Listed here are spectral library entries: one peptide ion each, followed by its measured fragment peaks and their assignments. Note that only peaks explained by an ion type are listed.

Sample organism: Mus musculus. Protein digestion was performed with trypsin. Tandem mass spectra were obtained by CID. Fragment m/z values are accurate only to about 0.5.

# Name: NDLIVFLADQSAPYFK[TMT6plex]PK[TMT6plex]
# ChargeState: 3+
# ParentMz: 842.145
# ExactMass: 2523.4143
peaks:
	343.19 = 835 = b3
	416.06 = 1197 = y3^2+
	456.30 = 986 = b4 or y2-17
	473.29 = 2459 = y2
	474.30 = 942 = y2 isotope
	489.63 = 1493 = y4^2+
	619.34 = 9727 = y6^2+
	655.33 = 9999 = y7^2+
	698.87 = 4235 = y8^2+
	762.86 = 2125 = y9^2+
	815.28 = 899 = b7
	820.40 = 8088 = y10^2+
	912.32 = 1521 = y12^2+
	985.97 = 5425 = y13^2+
	1035.18 = 2258 = y14^2+
	1216.42 = 1008 = b11
Confidence: very strong, 99%